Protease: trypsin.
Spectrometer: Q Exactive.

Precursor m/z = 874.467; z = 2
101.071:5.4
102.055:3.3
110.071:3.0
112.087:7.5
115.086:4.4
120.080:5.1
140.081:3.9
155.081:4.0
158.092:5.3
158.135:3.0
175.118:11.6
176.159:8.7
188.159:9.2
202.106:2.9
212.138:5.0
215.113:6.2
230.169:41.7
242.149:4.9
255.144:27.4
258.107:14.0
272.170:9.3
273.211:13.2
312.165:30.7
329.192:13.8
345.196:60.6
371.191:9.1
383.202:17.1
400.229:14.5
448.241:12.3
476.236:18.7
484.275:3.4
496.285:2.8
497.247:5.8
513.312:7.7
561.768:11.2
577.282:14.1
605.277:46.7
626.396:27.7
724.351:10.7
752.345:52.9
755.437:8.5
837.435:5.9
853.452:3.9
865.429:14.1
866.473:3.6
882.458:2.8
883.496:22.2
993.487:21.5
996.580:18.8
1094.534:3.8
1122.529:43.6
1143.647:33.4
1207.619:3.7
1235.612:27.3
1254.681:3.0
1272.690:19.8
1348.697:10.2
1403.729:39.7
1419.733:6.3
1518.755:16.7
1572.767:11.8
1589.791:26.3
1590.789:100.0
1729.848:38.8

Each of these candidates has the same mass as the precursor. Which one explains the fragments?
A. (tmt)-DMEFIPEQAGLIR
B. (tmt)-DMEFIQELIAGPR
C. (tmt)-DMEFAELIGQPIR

Best fit: B
Tally of matched b and y ions: 11 for A, 22 for B and 11 for C.

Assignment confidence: almost certain, 99%
What each peak is: Q immonium (101.071), E immonium (102.055), R-NH3 immonium (112.087), F immonium (120.080), int. GP (155.081), y1-NH3 (158.092), y1 (175.118), tag ion (230.169), int. IQ (242.149), y2-NH3 (255.144), int. QE (258.107), y2 (272.170), y3-NH3 (312.165), y3 (329.192), b1 (345.196), int. IQE (371.191), y4-NH3 (383.202), y4 (400.229), a2 (448.241), b2 (476.236), int. IQEL (484.275), y5-NH3 (496.285), y5 (513.312), a3 (577.282), b3 (605.277), y6 (626.396), a4 (724.351), b4 (752.345), y7 (755.437), a5 (837.435), b5 (865.429), y8-NH3 (866.473), y8 (883.496), b6 (993.487), y9 (996.580), a7 (1094.534), b7 (1122.529), y10 (1143.647), a8 (1207.619), b8 (1235.612), y11-H2O (1254.681), y11 (1272.690), b9 (1348.697), y12 (1403.729), b10 (1419.733)